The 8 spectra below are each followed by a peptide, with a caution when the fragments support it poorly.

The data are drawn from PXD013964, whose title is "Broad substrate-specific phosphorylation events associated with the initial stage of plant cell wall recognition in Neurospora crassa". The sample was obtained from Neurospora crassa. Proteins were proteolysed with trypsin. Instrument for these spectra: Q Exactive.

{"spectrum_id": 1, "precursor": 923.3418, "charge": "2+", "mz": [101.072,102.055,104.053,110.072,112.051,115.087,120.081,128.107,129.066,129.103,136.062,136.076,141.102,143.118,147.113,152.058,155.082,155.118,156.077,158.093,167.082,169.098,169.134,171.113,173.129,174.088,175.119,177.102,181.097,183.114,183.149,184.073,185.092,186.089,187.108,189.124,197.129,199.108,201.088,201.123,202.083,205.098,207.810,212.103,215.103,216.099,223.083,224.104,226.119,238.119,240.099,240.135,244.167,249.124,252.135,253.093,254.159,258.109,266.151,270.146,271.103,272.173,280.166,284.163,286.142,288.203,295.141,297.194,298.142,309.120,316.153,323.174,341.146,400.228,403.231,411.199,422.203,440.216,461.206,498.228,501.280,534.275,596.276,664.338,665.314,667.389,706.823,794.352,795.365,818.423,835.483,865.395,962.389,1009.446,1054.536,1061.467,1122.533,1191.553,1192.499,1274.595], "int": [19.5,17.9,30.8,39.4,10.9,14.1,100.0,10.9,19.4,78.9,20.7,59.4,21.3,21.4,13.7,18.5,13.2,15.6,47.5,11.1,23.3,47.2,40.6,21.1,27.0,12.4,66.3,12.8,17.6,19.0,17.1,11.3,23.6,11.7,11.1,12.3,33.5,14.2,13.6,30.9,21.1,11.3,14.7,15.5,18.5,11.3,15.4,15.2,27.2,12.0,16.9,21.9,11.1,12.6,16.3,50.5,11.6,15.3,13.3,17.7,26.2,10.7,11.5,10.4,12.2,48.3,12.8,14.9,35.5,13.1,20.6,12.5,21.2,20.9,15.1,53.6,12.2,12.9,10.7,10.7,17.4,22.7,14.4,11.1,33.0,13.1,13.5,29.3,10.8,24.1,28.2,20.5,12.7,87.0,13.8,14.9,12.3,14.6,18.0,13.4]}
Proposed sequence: NSS(ph)STS(ph)LSGAEMMDRL
Posterior probability: 50%
Competing matches: NSSS(ph)TS(ph)LSGAEMMDRL (20%); NSSST(ph)S(ph)LSGAEMMDRL (10%); NS(ph)SSTS(ph)LSGAEMMDRL (5%)
Assignments under the best match:
mz,ion
288.203,y2
403.231,y3
534.275,y4
665.314,y5
794.352,y6
865.395,y7
1009.446,y9
1122.533,y10
202.083,b2
1191.553,y11-H3PO4
596.276,y11-H3PO4^2+
184.073,b2-H2O
271.103,b3-H3PO4
174.088,a2
102.055,E immonium
104.053,M immonium

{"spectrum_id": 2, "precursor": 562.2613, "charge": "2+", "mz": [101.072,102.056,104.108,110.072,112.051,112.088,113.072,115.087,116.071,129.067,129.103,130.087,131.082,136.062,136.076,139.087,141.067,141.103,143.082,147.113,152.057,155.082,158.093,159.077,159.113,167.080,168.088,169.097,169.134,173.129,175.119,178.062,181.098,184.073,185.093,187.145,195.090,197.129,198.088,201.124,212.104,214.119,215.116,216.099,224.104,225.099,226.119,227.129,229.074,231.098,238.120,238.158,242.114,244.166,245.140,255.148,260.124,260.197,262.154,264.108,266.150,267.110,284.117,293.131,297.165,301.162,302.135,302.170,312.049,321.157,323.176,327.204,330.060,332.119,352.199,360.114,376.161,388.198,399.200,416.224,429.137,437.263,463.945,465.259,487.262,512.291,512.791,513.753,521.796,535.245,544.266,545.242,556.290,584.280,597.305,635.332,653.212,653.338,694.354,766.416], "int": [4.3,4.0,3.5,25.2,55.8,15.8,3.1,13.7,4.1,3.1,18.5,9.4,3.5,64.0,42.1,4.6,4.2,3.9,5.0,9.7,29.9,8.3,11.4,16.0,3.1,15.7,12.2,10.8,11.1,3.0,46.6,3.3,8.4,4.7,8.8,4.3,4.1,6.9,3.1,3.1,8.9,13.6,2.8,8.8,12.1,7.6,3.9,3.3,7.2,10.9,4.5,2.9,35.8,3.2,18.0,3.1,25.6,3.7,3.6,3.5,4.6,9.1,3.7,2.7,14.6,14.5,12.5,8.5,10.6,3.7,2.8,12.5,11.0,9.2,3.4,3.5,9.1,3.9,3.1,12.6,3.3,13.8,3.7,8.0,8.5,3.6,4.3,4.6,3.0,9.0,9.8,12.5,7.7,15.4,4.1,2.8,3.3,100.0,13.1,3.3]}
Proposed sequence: TGTLPS(ph)APGSR
Posterior probability: 99%
Formula: C43H75N14O19P
Order not shown by the fragments: T1-G2, P5-S6, P8-G9
Assignments:
mz,ion
175.119,y1
262.154,y2
416.224,y4
487.262,y5
376.161,y7^2+
159.077,b2
260.124,b3
158.093,y1-NH3
301.162,y3-H2O
399.200,y4-NH3
556.290,y6-H3PO4
653.338,y7-H3PO4
766.416,y8-H3PO4
141.067,b2-H2O
242.114,b3-H2O
131.082,a2
226.119,internal APG
112.088,R-NH3 immonium

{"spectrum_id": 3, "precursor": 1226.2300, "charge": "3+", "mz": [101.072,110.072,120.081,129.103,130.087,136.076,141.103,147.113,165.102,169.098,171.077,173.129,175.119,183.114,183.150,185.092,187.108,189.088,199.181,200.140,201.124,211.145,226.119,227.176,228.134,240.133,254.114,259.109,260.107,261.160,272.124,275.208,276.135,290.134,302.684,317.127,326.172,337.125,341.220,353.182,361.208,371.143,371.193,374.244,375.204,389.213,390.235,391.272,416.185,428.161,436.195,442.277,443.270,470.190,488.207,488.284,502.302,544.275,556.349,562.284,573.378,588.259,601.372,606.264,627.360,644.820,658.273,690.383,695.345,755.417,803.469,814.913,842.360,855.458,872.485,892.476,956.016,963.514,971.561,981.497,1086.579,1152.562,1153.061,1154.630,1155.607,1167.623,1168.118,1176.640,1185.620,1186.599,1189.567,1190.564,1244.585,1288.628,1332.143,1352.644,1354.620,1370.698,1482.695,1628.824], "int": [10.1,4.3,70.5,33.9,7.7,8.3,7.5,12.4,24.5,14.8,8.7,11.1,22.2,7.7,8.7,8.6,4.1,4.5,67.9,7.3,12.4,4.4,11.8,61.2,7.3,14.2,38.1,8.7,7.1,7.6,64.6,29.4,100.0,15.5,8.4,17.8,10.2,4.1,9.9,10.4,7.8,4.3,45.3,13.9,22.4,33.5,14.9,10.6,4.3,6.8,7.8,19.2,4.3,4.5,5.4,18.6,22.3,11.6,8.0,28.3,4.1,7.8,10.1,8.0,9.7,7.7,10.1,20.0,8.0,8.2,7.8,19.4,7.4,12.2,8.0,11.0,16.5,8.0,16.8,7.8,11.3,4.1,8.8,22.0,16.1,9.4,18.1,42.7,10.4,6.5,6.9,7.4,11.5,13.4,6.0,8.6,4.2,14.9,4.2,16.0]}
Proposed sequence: LIFQVC(cam)GVSSPSPSSESSTPAATSDDVS(ph)IKGDDKK
Posterior probability: 98%
Formula: C151H247N40O62PS
Order not shown by the fragments: C6-S28, G31-D32
Assignments:
mz,ion
147.113,y1
275.208,y2
390.235,y3
562.284,y5
690.383,y6
803.469,y7
227.176,b2
374.244,b3
502.302,b4
601.372,b5
129.103,y1-H2O
130.087,y1-NH3
187.108,y3-NH3^2+
544.275,y5-H2O
872.485,y8-H3PO4
971.561,y9-H3PO4
1086.579,y10-H3PO4
1288.628,y12-H3PO4
644.820,y12-H3PO4^2+
695.345,y13-H3PO4^2+
1628.824,y16-H3PO4
814.913,y16-H3PO4^2+
1244.585,y25-H3PO4^2+
199.181,a2
573.378,a5
240.133,internal PAA
254.114,internal SSP-H2O
272.124,internal SSP
317.127,internal VC(cam)G
371.193,internal VSSP
375.204,internal FQV
488.284,internal IFQV
101.072,Q immonium
120.081,F immonium

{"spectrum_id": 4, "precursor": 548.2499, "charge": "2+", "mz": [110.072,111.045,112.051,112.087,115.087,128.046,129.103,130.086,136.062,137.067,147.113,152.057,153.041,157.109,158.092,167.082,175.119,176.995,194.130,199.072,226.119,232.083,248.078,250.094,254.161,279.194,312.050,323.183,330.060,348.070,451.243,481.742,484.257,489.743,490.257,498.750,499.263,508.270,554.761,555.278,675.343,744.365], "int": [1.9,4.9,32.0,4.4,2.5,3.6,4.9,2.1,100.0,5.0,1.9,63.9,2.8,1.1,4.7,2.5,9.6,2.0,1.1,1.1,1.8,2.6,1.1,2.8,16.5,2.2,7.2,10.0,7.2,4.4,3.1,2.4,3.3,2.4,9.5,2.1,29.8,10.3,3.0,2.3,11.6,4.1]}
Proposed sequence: RPS(ph)PASSTGR
Posterior probability: 90%
Formula: C40H71N16O18P
Order not shown by the fragments: R1-P2, P4-G9
Assignments:
mz,ion
175.119,y1
675.343,y7
254.161,b2
157.109,y1-H2O
158.092,y1-NH3
744.365,y8-H3PO4
323.183,b3-H3PO4
499.263,prec-H3PO4^2+
112.087,R-NH3 immonium

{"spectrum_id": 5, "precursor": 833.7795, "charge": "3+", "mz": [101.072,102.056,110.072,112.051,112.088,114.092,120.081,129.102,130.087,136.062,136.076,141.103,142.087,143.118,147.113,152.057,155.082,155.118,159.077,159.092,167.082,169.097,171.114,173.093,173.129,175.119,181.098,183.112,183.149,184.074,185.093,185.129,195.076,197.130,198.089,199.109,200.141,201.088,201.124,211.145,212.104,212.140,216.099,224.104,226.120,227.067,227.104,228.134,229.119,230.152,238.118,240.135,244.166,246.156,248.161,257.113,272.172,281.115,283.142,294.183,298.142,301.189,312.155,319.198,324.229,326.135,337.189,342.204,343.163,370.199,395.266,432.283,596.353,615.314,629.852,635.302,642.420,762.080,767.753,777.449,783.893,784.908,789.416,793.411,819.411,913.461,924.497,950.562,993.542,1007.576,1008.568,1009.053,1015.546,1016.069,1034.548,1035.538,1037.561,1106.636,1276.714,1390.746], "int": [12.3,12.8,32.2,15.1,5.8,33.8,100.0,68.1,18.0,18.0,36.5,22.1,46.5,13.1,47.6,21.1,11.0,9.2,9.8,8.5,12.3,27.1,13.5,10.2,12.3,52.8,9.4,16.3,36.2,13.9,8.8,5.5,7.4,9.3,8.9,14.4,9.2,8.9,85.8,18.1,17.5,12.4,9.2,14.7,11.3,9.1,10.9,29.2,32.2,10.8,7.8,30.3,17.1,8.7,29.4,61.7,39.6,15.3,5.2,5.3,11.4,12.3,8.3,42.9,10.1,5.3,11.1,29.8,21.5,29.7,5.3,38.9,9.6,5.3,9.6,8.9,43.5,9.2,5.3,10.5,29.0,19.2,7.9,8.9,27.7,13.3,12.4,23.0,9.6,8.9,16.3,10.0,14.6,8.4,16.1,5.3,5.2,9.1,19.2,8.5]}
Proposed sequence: (ac)-VDINPAALSRPSVNIST(ph)PILATK
Posterior probability: 60%
Competing matches: (ac)-VDINPAALSRPSVNIS(ph)TPILATK (25%)
Assignments under the best match:
mz,ion
147.113,y1
248.161,y2
319.198,y3
432.283,y4
642.420,y6
924.497,y17^2+
142.087,b1
257.113,b2
370.199,b3
129.102,y1-H2O
130.087,y1-NH3
230.152,y2-H2O
301.189,y3-H2O
635.302,b6-NH3
114.092,a1
229.119,a2
342.204,a3
240.135,internal PAA
283.142,internal NPA
324.229,internal PIL
343.163,internal DIN
395.266,internal PILA
596.353,internal PAALSR
112.088,R-NH3 immonium

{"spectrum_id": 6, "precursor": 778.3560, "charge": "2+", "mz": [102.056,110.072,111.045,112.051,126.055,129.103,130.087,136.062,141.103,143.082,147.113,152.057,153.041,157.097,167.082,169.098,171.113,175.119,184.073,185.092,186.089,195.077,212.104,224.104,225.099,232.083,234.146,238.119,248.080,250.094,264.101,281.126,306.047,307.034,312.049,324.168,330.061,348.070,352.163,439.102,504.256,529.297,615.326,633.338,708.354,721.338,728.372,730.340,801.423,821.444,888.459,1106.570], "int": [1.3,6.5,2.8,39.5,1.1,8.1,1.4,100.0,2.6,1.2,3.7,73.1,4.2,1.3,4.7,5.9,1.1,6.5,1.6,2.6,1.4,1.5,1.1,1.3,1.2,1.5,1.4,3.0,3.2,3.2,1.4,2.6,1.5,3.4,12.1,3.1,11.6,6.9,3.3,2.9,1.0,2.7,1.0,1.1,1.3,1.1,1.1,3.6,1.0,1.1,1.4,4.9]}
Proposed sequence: NS(ph)PAPSTITTASSNK
Posterior probability: 90%
Formula: C60H103N18O28P
Order not shown by the fragments: S2-A4, P5-T7, T9-N14
Assignments:
mz,ion
147.113,y1
708.354,y7
821.444,y8
1106.570,y11
721.338,y14^2+
129.103,y1-H2O
130.087,y1-NH3
184.073,b2-H3PO4
281.126,b3-H3PO4
352.163,b4-H3PO4

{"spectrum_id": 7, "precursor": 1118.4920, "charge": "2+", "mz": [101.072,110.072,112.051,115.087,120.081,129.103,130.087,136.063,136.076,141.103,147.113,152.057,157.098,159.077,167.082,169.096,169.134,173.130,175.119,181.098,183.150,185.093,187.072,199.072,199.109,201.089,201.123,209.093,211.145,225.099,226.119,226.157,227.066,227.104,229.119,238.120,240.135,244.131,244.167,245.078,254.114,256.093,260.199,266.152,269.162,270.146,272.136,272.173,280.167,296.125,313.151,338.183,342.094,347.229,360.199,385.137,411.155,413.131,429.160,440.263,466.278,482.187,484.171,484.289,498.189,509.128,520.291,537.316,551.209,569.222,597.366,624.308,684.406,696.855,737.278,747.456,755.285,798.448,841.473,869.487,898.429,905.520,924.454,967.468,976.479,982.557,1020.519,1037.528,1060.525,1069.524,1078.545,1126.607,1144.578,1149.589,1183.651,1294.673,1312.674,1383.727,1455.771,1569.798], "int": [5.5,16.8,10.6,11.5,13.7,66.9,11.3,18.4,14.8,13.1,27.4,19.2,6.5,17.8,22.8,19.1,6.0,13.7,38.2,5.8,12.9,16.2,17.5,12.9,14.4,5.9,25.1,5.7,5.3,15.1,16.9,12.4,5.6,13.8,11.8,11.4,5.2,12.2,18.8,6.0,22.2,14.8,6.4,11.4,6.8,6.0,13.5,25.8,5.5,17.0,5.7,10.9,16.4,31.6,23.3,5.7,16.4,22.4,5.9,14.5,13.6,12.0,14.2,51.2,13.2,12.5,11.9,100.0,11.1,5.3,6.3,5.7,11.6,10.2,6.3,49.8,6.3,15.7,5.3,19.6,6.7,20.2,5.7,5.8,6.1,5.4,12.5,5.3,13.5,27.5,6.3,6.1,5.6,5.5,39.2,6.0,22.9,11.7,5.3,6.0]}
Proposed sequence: DAS(ph)PSEDAAEGGSLANSIHSLK
Posterior probability: 90%
Competing matches: DASPS(ph)EDAAEGGSLANSIHSLK (10%)
Formula: C88H143N26O40P
Order not shown by the fragments: D1-A2, S3-E6, D7-A8, G11-S13
Assignments under the best match:
mz,ion
147.113,y1
260.199,y2
347.229,y3
484.289,y4
597.366,y5
684.406,y6
798.448,y7
869.487,y8
982.557,y9
1183.651,y12
1312.674,y13
1383.727,y14
1569.798,y16
187.072,b2
129.103,y1-H2O
130.087,y1-NH3
466.278,y4-H2O
1294.673,y13-H2O
976.479,y20-H3PO4^2+
256.093,b3-H3PO4
569.222,b6-H3PO4
755.285,b8-H3PO4
159.077,a2
338.183,internal SIH
429.160,internal PSED
110.072,H immonium

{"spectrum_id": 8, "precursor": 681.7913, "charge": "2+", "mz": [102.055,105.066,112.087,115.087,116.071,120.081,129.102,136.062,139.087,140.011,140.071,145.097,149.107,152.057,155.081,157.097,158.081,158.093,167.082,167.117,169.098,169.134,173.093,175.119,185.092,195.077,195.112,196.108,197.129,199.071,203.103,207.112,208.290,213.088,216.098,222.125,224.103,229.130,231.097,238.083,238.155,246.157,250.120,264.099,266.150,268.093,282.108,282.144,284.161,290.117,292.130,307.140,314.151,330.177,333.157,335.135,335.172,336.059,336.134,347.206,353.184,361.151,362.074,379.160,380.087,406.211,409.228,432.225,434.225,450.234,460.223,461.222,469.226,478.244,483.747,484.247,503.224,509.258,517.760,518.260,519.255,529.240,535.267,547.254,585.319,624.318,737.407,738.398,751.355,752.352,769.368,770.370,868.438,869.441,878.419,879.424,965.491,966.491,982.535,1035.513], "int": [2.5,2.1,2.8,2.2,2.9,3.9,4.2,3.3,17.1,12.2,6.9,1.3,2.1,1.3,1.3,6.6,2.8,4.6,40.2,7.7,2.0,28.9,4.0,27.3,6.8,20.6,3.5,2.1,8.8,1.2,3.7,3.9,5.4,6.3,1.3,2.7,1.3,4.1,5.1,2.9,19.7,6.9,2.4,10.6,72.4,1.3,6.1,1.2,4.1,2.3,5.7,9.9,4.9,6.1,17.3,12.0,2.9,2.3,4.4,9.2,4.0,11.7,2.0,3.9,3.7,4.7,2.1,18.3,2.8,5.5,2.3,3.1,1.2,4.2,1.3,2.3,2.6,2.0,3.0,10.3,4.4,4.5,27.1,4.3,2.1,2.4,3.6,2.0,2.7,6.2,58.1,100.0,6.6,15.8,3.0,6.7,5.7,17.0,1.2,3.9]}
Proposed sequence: ETS(ph)PVSFGMTAR
Posterior probability: 99%
Formula: C54H88N15O22PS
Order not shown by the fragments: E1-T2, S6-F7
Assignments:
mz,ion
175.119,y1
246.157,y2
347.206,y3
478.244,y4
535.267,y5
769.368,y7
868.438,y8
965.491,y9
231.097,b2
158.093,y1-NH3
229.130,y2-NH3
330.177,y3-NH3
461.222,y4-NH3
333.157,y6-NH3^2+
751.355,y7-H2O
517.760,y10-H3PO4^2+
213.088,b2-H2O
380.087,b3-H2O
102.055,a1
203.103,a2
266.150,internal PVS-H2O
284.161,internal PVS
290.117,internal GMT
292.130,internal SFG
112.087,R-NH3 immonium
120.081,F immonium